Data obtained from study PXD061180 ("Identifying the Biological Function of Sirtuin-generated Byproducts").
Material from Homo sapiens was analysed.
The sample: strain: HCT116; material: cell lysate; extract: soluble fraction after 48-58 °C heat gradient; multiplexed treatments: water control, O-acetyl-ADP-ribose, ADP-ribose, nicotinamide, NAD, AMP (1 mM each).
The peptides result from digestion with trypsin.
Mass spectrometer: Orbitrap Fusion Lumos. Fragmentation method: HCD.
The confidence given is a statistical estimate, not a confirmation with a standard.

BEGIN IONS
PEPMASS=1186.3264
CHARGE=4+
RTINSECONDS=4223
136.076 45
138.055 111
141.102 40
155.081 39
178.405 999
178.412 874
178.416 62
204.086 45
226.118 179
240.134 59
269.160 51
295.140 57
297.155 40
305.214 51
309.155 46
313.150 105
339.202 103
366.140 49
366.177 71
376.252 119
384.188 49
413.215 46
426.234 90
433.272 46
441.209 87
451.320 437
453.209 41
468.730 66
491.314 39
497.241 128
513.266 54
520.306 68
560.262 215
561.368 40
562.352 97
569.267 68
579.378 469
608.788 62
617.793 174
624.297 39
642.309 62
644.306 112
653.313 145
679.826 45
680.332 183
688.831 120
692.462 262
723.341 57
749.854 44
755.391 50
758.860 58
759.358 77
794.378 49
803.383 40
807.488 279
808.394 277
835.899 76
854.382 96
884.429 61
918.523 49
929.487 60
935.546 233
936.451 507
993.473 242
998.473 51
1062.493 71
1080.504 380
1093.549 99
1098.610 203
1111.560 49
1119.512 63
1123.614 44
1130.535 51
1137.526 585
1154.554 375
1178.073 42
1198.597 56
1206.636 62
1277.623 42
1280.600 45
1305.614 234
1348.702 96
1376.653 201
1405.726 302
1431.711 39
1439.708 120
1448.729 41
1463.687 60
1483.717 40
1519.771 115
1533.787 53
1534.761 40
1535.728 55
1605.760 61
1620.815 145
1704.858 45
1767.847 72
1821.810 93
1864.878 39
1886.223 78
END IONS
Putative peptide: (+304.21)-AGSC(+57.02)QQGSGPAASAATASPQLSSEIENLM(+15.99)SQGYSYQDIQK(+304.21)
Confidence in the match: 99%
Modifications: a TMTpro tag on the N-terminus, carbamidomethylation on C4, oxidation on M29 and a TMTpro tag on K40 | Theoretical neutral mass: 4741.2733 Da | Intensity explained: 55% | Bonds covered: 25 of 39 | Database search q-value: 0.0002 | From protein: E3 ubiquitin-protein ligase CBL (CBL, P22681) | Residues: 837-876 | Stretches of unproven order: P10-A11, T16-S18, P19-L28, Y33-S34
Ions assigned:
imm. Y: 136.08
int GP: 155.08
int PQ: 226.12
int PAA: 240.13
int SPQ-18: 295.14
int GPAA: 297.16
tag ion: 305.21
int SPQ: 313.15
int PQL: 339.20
b1: 376.25
int ASPQ: 384.19
int SPQL: 426.23
b2: 433.27
y1: 451.32
int PQLSS: 513.27
b3: 520.31
y2-18: 561.37
y2-17: 562.35
y2: 579.38
int PQLSSE: 642.31
b4: 680.33
y3: 692.46
y4: 807.49
b5: 808.39
y12^2+: 884.43
y5-17: 918.52
y5: 935.55
b6: 936.45
b7: 993.47
b8-18: 1062.49
b8: 1080.50
y6: 1098.61
b9-18: 1119.51
b9: 1137.53
a11: 1277.62
b11: 1305.61
y8: 1348.70
b12: 1376.65
y9: 1405.73
y22^2+: 1439.71
b13: 1463.69
y10: 1533.79
b15: 1605.76
y11: 1620.82
y12: 1767.85
b18: 1864.88